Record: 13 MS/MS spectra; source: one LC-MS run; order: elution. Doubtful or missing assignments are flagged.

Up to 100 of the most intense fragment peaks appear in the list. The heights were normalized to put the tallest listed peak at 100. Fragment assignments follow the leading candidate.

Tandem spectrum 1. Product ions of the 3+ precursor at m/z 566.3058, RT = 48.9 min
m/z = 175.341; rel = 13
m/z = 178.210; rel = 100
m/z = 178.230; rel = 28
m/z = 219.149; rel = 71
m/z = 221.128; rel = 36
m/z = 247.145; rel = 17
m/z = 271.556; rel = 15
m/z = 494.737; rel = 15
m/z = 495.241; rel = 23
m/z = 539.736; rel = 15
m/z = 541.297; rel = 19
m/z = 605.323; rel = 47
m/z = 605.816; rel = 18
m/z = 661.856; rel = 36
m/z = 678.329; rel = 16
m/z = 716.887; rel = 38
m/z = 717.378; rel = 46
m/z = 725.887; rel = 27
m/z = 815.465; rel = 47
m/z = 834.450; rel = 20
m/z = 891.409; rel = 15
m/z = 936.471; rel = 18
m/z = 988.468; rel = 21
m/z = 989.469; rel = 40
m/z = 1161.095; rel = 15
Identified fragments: 219.149 is a2, 247.145 is b2, 605.323 is y4, 661.856 is y11^2+, 716.887 is y12-H2O^2+, 717.378 is y12-NH3^2+, 725.887 is y12^2+, 815.465 is y6
Match: FVQLEGAHPLEK[GG]SK 80%; or FVQLEGAHPLEKSK[GG] 10%
Localization is not certain.
Protein: Nucleolar complex protein 4 homolog (NOC4L, Q9BVI4)

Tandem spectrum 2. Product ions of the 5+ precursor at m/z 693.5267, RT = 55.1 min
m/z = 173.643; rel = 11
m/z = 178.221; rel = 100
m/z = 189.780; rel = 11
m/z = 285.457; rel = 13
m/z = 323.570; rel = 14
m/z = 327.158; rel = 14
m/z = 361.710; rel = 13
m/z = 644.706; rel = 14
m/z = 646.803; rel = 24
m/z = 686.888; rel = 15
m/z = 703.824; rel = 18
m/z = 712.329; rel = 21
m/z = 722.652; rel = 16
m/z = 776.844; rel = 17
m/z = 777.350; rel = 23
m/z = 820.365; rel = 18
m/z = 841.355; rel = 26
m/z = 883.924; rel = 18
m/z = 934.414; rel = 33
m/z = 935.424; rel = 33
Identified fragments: 646.803 is y11^2+, 712.329 is y12^2+, 776.844 is y13^2+, 777.350 is y13^2+ M+1, 934.414 is y8, 935.424 is y8 M+1
Match: QIQNMEQK[GG]GKPTGEVEEMTEKPEMTAEEK 30%; or QIQNMEQKGK[GG]PTGEVEEMTEKPEMTAEEK 30%
Localization is not certain.

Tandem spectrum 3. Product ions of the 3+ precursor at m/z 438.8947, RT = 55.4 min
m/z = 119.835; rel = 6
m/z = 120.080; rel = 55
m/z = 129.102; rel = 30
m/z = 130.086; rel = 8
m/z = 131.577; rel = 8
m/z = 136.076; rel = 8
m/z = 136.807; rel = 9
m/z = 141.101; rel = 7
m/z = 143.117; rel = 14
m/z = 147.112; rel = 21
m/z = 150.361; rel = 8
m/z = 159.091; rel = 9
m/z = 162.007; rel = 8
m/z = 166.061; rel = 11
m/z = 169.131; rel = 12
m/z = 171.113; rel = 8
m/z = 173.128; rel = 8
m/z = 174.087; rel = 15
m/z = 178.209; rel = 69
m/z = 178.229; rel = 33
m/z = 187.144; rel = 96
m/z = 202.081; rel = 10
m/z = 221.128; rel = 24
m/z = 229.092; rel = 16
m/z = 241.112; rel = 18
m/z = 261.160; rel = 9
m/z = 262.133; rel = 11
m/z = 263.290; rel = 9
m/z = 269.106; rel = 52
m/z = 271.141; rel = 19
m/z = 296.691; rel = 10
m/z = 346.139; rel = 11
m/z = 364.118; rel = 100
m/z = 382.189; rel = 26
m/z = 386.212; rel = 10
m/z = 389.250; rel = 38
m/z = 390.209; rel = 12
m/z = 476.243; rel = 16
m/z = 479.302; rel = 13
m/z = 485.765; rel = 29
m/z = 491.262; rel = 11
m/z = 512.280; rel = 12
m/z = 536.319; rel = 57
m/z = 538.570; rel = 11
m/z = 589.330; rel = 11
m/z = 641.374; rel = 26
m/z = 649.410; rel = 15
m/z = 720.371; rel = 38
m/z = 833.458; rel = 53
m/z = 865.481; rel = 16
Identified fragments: 120.080 is Imm-F, 129.102 is y1-H2O, 130.086 is y1-NH3, 147.112 is y1, 174.087 is a2, 202.081 is b2, 389.250 is y2, 536.319 is y3, 649.410 is y4, 865.481 is y6
Match: NSTFSEIFK[GG]K 99%
Formula: C59H91N15O19; Precursor error: +0.5 ppm; Bonds covered: 6 of 9; Protein: Transketolase (TKT, P29401); Order taken from the database: N1-S2, T3-F4, S5-E6

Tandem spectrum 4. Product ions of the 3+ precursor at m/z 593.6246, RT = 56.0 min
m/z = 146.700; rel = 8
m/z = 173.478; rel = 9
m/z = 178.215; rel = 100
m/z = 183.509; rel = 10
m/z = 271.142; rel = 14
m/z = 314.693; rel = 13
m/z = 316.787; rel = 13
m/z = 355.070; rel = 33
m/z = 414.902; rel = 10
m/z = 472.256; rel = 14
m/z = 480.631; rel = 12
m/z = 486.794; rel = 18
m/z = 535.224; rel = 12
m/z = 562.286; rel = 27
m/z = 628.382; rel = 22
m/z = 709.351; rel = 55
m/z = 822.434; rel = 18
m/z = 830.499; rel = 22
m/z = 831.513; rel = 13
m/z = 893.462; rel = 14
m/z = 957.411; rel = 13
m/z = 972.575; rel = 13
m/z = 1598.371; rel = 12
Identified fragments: 562.286 is y5, 709.351 is y6, 822.434 is y7, 893.462 is y8, 957.411 is b9
Match: SPGDTAK[GG]DALFASQEK 90%
Formula: C75H119N21O29; Precursor error: +2.1 ppm; Bonds covered: 4 of 15; Protein: Peroxisomal biogenesis factor 19 (PEX19, P40855); Order taken from the database: S1-D8, A12-K16

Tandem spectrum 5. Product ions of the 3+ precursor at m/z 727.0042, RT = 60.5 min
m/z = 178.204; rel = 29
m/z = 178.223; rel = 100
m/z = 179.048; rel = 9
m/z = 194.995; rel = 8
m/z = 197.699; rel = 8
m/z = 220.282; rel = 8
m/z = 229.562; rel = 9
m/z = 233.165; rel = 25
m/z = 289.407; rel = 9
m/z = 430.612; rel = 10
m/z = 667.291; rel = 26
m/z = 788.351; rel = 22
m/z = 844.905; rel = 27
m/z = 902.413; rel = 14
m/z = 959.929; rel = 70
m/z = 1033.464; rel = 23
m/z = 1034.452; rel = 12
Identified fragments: 233.165 is a2, 667.291 is y10^2+, 788.351 is y11^2+, 844.905 is y12^2+, 902.413 is y13^2+, 959.929 is y14^2+, 1033.464 is y15^2+
Match: LFDDLK[GG]C[Carbamidomethyl]DAERENFHR 90%
Formula: C92H139N29O31S; Precursor error: -0.2 ppm; Bonds covered: 6 of 15; Protein: Protein unc-45 homolog A (UNC45A, Q9H3U1); Order taken from the database: C7-R16

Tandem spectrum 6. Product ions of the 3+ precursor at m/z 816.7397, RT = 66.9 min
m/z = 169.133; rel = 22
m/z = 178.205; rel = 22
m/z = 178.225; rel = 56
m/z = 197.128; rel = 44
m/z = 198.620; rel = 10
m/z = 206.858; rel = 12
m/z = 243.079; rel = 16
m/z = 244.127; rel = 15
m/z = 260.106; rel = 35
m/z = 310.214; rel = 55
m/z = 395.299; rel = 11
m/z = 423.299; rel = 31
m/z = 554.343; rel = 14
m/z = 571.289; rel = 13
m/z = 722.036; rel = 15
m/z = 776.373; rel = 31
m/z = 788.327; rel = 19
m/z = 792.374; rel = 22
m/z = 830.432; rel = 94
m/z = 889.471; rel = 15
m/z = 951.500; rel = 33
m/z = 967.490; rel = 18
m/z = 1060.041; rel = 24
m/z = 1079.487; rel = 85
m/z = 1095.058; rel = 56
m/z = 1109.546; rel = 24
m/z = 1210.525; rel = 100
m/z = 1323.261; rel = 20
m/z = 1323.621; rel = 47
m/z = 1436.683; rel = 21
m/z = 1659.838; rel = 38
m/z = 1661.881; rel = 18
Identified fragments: 260.106 is b2, 776.373 is y5, 830.432 is y13^2+, 889.471 is y6, 951.500 is y14^2+, 1095.058 is y17^2+, 1109.546 is y8, 1659.838 is y13
Match: VC[Carbamidomethyl]ASEK[GG]PPKDLGYIYFYQR 90%
Formula: C112H166N28O32S; Precursor error: +1.2 ppm; Bonds covered: 6 of 18; Protein: Ubiquitin carboxyl-terminal hydrolase 5 (USP5, P45974); Order taken from the database: V1-C2, A3-E5, P7-L11, G12-Y13, Y15-R19

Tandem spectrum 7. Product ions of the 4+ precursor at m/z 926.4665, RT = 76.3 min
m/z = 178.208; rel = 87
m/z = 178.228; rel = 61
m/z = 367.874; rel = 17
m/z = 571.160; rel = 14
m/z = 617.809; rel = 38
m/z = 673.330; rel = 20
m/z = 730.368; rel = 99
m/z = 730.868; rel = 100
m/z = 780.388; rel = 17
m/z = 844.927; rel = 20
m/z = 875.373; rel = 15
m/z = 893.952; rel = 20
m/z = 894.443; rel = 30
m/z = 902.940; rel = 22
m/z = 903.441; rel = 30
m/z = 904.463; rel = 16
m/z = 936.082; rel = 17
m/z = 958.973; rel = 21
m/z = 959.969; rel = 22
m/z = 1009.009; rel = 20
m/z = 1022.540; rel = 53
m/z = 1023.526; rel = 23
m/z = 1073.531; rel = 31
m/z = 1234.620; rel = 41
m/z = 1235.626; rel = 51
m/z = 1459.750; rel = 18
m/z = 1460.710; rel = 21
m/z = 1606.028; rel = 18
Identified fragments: 617.809 is y11^2+, 673.330 is y12-NH3^2+, 730.368 is y13^2+, 730.868 is y13^2+ M+1, 893.952 is y16^2+, 894.443 is b22^3+, 958.973 is b15^2+, 1022.540 is y9, 1234.620 is y11, 1235.626 is y11 M+1
Match: RPPLK[GG]EFFVDDSEEIVEVPQPDPNQPKPEGR 60%

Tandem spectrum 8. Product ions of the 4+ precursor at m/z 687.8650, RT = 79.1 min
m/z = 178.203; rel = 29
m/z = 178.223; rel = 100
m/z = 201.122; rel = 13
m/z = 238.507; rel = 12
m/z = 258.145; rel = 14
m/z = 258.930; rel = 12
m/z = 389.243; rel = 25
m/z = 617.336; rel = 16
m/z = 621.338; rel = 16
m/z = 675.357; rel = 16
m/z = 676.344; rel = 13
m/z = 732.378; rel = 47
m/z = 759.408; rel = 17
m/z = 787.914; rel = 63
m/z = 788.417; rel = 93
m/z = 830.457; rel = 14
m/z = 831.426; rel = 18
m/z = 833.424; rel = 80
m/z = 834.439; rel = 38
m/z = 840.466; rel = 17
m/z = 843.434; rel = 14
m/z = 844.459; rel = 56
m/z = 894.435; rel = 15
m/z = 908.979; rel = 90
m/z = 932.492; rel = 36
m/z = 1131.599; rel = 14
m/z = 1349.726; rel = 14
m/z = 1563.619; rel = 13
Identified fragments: 201.122 is b2, 258.145 is y2-H2O, 389.243 is y3, 675.357 is b10^2+, 732.378 is y6, 759.408 is b12^2+, 787.914 is b13^2+, 788.417 is b13^2+ M+1, 833.424 is y7, 840.466 is b6, 844.459 is b14^2+, 908.979 is b15^2+, 932.492 is y8, 1349.726 is b10
Match: ISFHLK[GG]HPQFPAGLEVTDEVLEK 90%
Formula: C126H194N32O37; Precursor error: +1.0 ppm; Bonds covered: 10 of 22; Protein: Huntingtin-interacting protein 1-related protein (HIP1R, O75146); Order taken from the database: I1-S2, F3-K6, H7-F10, P11-A12, D18-V20, L21-K23

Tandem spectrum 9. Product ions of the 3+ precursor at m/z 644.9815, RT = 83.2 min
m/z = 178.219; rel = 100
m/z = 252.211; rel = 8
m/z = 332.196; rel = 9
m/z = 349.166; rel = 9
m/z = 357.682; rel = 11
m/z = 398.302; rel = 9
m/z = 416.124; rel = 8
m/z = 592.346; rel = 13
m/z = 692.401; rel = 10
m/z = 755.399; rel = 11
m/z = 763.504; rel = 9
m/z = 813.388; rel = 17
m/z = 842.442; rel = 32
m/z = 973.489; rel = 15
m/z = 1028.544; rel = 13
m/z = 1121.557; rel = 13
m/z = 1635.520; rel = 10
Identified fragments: 332.196 is y3, 592.346 is y5, 755.399 is y6, 813.388 is b7, 842.442 is y7, 973.489 is y8
Match: DGK[GG]NNVAFMSYFLQGK 90%
Formula: C86H129N23O26S; Precursor error: +1.4 ppm; Bonds covered: 6 of 15; Protein: Coatomer subunit beta' (COPB2, P35606); Order taken from the database: D1-A7, F12-L13, Q14-K16

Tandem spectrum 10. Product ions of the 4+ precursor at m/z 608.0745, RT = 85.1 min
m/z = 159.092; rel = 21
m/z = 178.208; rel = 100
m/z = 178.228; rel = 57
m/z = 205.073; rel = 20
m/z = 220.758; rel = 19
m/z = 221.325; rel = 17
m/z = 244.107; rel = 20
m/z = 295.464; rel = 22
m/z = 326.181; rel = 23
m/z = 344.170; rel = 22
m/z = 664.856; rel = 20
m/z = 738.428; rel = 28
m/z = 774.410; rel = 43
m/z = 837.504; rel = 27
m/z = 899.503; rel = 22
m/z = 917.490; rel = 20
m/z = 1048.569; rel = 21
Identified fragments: 159.092 is Imm-W, 664.856 is y11^2+, 738.428 is y6, 837.504 is y7
Match: GAGWLFGAK[GG]VTNEFVHINNLK 60%

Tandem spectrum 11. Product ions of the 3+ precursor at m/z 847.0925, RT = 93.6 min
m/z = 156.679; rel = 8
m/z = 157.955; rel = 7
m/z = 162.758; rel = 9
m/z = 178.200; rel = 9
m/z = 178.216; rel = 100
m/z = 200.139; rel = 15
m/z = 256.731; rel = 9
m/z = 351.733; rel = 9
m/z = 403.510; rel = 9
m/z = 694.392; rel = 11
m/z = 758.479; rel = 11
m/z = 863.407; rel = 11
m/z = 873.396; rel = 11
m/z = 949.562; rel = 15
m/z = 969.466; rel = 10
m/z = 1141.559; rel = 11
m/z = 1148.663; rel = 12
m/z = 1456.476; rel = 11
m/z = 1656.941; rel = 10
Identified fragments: 200.139 is a2, 694.392 is y5, 949.562 is y8, 1148.663 is y10
Match: NINADEAAAMGAVYQAAALSK[GG]AFK 50%; or NINADEAAAMGAVYQAAALSKAFK[GG] 10%
Localization is not certain.

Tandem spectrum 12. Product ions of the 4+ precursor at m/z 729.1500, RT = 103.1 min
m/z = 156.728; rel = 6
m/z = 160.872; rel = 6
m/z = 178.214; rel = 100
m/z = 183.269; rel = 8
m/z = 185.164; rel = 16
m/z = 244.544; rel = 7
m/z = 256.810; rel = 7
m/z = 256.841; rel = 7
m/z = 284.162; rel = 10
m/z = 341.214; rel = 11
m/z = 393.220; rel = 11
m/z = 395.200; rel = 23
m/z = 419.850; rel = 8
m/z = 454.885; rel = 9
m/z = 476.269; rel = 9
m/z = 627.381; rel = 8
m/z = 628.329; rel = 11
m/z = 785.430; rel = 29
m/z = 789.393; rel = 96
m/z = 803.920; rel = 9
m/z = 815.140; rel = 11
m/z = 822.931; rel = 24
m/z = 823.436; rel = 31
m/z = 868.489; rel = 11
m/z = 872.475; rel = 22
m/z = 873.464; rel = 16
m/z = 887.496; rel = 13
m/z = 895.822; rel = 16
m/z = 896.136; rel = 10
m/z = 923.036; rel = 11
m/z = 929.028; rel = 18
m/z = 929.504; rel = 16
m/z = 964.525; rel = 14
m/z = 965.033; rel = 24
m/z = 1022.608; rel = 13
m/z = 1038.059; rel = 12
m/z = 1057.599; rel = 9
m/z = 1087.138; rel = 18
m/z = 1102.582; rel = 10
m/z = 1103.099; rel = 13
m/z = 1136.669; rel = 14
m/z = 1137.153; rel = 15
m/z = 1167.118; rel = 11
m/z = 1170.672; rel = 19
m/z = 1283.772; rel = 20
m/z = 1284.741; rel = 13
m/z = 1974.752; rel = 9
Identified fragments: 185.164 is a2, 341.214 is b3, 393.220 is y8^2+, 628.329 is y12^2+, 785.430 is y8, 822.931 is y14^2+, 823.436 is y14^2+ M+1, 872.475 is y15^2+, 929.028 is y16^2+, 964.525 is y17^2+, 965.033 is y17^2+ M+1, 1038.059 is y18^2+, 1170.672 is b11
Match: VIQQLEGAFALVFK[GG]SVHFPGQAVGTR 90%
Formula: C134H209N37O36; Precursor error: +1.6 ppm; Bonds covered: 8 of 25; Protein: Glutamine--fructose-6-phosphate aminotransferase [isomerizing] 1 (GFPT1, Q06210); Order taken from the database: V1-Q3, Q4-A8, F13-K14, S15-F18, P19-R26

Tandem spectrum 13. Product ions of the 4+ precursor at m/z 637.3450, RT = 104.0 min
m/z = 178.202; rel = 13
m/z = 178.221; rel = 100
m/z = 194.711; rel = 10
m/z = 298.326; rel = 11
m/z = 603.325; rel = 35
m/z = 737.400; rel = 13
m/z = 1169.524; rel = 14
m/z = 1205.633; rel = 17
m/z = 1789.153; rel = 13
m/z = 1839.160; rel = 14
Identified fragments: 603.325 is y4, 737.400 is b6, 1205.633 is y10
Match: MIHELLLALSGYPGSIFTWNKR 60%

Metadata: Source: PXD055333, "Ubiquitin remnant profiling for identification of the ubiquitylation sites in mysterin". Source organism: Homo sapiens. Sample conditions: strain: HEK293T; material: cells; genotype: mysterin RING finger and RZ finger mutant (H4014N/H4509A) overexpression; extract: K-ε-GG ubiquitin remnant peptide enrichment. Proteins were digested with trypsin. Acquisition details: instrument Orbitrap Fusion Lumos, fragmentation HCD.